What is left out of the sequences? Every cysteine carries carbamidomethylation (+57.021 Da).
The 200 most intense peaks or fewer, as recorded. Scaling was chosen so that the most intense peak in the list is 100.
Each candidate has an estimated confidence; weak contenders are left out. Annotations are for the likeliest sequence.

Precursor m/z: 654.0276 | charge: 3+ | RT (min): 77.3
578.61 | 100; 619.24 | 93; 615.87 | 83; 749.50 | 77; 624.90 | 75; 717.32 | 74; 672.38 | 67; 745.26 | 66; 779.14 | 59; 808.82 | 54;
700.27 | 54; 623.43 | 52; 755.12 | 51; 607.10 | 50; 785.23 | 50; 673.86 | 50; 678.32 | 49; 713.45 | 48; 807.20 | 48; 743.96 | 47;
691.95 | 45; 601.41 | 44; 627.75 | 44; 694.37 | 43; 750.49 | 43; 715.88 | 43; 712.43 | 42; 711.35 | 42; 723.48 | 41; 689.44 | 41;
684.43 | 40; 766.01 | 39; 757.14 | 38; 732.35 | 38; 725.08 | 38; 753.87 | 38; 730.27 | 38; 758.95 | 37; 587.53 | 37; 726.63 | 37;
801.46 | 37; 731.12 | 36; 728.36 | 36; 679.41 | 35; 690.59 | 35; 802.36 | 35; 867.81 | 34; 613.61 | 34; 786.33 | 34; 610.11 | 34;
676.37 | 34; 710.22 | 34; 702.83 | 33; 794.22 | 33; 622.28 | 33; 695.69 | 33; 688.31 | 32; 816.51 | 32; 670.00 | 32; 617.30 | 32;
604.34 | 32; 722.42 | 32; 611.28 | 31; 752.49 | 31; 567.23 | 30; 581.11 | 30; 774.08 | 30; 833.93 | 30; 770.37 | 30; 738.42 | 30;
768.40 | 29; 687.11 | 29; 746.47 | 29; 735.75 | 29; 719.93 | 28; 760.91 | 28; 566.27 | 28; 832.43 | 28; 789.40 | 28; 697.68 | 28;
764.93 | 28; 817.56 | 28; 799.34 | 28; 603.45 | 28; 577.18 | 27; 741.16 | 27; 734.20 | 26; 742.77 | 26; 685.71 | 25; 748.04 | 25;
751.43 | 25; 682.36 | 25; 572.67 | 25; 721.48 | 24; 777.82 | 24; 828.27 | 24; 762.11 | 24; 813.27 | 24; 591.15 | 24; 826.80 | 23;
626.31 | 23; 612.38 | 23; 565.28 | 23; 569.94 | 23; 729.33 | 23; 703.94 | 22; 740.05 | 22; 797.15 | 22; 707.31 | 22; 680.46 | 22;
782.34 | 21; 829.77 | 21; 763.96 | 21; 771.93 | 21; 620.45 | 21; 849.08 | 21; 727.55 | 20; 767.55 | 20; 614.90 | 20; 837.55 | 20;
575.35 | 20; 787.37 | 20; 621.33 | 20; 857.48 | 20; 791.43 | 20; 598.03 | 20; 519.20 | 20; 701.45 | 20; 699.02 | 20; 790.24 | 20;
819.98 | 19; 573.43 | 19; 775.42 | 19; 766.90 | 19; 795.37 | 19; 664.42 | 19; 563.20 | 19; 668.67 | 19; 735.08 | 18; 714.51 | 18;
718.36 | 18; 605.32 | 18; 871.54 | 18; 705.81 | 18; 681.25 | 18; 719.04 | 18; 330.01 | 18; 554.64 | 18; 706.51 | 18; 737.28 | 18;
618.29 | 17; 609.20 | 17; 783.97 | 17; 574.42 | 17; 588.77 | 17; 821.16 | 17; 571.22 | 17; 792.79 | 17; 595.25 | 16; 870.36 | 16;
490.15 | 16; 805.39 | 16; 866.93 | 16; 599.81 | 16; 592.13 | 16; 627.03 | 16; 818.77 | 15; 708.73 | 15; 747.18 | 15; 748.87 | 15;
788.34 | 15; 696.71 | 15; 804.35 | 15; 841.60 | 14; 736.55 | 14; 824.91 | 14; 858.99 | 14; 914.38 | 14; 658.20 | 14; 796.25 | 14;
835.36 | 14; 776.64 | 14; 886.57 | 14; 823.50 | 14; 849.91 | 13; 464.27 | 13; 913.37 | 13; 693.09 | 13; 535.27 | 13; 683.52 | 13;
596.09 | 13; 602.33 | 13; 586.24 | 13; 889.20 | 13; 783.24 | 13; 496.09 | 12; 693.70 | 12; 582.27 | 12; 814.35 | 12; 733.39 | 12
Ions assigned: 490.15 b4, 575.35 y5, 604.34 b5, 622.28 y12^2, 672.38 y6, 717.32 b6, 718.36 b6 iso1, 785.23 y7
Call: DRAFNLVGSSKLPRVVDS
Confidence: 80%
Could also be: something else (20%)
Neutral mass: 1959.061 Da

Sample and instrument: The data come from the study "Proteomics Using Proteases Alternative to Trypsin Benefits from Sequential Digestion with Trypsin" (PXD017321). The origin of the sample is Schizosaccharomyces pombe OY26. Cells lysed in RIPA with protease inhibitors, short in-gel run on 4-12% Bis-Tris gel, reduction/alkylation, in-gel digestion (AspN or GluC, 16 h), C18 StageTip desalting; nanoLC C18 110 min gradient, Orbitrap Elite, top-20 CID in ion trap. Enzymatic digestion was performed using Asp-N. Instrument and fragmentation method: LTQ Orbitrap Elite, CID. Fragment m/z values are accurate only to about 0.5.